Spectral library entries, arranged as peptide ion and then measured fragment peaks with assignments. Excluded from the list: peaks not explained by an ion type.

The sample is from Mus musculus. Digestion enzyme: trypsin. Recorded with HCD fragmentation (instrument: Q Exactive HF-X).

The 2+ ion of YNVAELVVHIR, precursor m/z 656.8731
[110.0716,36%] immonium H
[136.0757,100%] immonium Y
[278.1134,86%] b2
[377.1819,18%] b3
[425.2634,10%] y3
[524.3313,15%] y4
[623.3996,17%] y5
[736.4825,19%] y6
[865.5275,23%] y7
[936.5630,44%] y8
[1035.6344,14%] y9
Reliability: very high, 99%

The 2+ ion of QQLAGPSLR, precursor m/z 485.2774
[70.0659,51%] immonium P
[84.0450,24%] immonium Q-NH3
[86.0970,100%] immonium L/I
[101.0715,21%] a1
[129.0659,22%] AG internal
[175.1191,36%] y1
[239.1139,35%] b2-H2O
[240.0975,49%] b2-NH3
[257.1241,16%] b2
[352.1975,13%] b3-H2O
[353.1816,39%] b3-NH3
[472.2888,26%] y4
[476.2723,69%] prec-H2O(2+)
[529.3096,81%] y5
[600.3464,77%] y6
[713.4307,56%] y7
[824.4601,3%] y8-NH3
[841.4911,3%] y8
Reliability: very high, 99%

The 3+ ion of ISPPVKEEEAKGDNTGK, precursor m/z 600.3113
[129.1024,36%] y1-H2O
[147.1127,9%] y1
[173.1287,23%] a2
[201.1236,16%] b2
[204.1346,5%] y2
[360.1876,4%] y7(2+)
[395.7072,12%] y8(2+)
[419.2251,7%] y4
[422.2770,3%] PPVK internal
[501.2551,17%] y14(3+)
[533.6058,100%] y15(3+)
[591.2722,23%] y6
[653.3206,11%] y12(2+)
[702.8513,8%] y13(2+)
[751.3778,50%] y14(2+)
[799.9046,50%] y15(2+)
[843.4202,12%] y16(2+)
[1048.4884,3%] y10
[1177.5402,5%] y11
[1305.6266,3%] y12
Reliability: very high, 99%

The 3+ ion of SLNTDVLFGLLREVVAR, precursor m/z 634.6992
[173.1288,100%] a2
[175.1185,12%] y1
[201.1239,24%] b2
[216.0980,10%] NT internal
[229.1176,7%] EV internal
[315.1656,3%] b3
[331.1261,4%] NTD internal
[506.8177,9%] y9(2+)
[580.3509,15%] y10(2+)
[636.8939,27%] y11(2+)
[686.4285,31%] y12(2+)
[743.9405,29%] y13(2+)
[794.4643,31%] y14(2+)
[842.4812,11%] y15-H2O(2+)
[842.9768,25%] y15-NH3(2+)
[851.4871,69%] y15(2+)
[995.6003,5%] y9-NH3
[1142.6664,3%] y10-NH3
Reliability: very high, 99%

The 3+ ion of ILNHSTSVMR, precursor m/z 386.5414
[86.0970,100%] immonium L/I
[87.0558,1%] immonium N
[110.0716,23%] immonium H
[175.1192,19%] y1
[252.1094,6%] NH internal
[409.2018,7%] y7(2+)
[492.2581,6%] y4
[514.2529,3%] y9-NH3(2+)
[522.7662,3%] y9(2+)
[593.3104,5%] y5
[680.3383,14%] y6
[817.3995,3%] y7
Reliability: very high, 98%